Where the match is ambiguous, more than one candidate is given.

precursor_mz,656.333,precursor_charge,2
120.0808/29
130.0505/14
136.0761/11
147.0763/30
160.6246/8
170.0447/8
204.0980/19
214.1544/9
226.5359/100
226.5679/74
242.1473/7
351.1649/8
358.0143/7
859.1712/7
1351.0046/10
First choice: QIEAYLATAFGQ
Certainty: 90%
Calculated mass: 1310.6507 Da
Backbone bonds with an ion: 4 of 11
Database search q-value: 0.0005
Protein match: 2-oxoglutarate dehydrogenase, mitochondrial (FOMPIDRAFT_130544, S8FDL0)
Neutral mass: 1310.651 Da
Residues whose order the peaks leave open: Q1-I2, E3-A9
Annotation:
120.08,imm. F
130.05,y1-17
136.08,imm. Y
147.08,y1
204.10,y2
214.15,a2
242.15,b2
351.16,y3

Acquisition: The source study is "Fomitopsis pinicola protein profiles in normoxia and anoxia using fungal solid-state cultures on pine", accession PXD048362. The sample was obtained from Fomitopsis pinicola. For digestion, trypsin was used. Source instrument: Orbitrap Exploris 480.